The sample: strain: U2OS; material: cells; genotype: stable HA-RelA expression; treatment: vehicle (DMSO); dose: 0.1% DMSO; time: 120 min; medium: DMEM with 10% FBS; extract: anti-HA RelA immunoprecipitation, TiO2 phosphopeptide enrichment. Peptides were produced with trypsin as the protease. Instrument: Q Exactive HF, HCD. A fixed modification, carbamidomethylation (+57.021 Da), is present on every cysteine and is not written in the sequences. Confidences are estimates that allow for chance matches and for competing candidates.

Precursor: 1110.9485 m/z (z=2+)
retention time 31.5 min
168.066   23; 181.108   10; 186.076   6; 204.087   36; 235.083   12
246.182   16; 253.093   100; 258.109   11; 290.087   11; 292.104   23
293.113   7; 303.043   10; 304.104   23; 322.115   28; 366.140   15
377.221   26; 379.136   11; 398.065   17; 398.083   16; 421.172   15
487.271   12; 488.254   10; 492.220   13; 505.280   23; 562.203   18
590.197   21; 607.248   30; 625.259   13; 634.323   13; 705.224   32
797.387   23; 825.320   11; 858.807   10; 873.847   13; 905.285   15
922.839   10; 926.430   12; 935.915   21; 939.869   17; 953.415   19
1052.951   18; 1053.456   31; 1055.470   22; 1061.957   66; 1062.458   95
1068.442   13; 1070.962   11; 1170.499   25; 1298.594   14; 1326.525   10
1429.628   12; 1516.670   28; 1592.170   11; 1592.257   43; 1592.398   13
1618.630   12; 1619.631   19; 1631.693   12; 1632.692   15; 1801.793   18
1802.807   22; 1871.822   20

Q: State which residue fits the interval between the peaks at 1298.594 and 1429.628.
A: The peaks are 131.034 apart, matching methionine (M) with residue mass 131.040.

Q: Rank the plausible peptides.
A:
#1 HDS[+79.9663]GLDSMKDEEYEQMVK, probability 99%

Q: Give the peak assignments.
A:
246.182 y2
377.221 y3
505.280 y4
634.323 y5
797.387 y6
926.430 y7
1055.470 y8
1170.499 y9
1298.594 y10
1429.628 y11
1516.670 y12
1631.693 y13
1801.793 y15
253.093 b2
590.197 b5
705.224 b6
858.807 b14++
922.839 b15++
487.271 y4-H2O
488.254 y4-NH3
935.915 y16-H3PO4++
235.083 b2-H2O
322.115 b3-H3PO4
379.136 b4-H3PO4
492.220 b5-H3PO4
607.248 b6-H3PO4
825.320 b8-H3PO4
905.285 b8-H2O
953.415 b9-H3PO4
1068.442 b10-H3PO4
1326.525 b12-H3PO4
1618.630 b14-H3PO4
873.847 b15-H3PO4++
562.203 a5
1061.957 precursor-H3PO4++
258.109 int EQ
293.113 int EY
421.172 int YEQ
1062.458 precursor-H3PO4++ M+1
1619.631 b14-H3PO4 M+1
1632.692 y13 M+1
1802.807 y15 M+1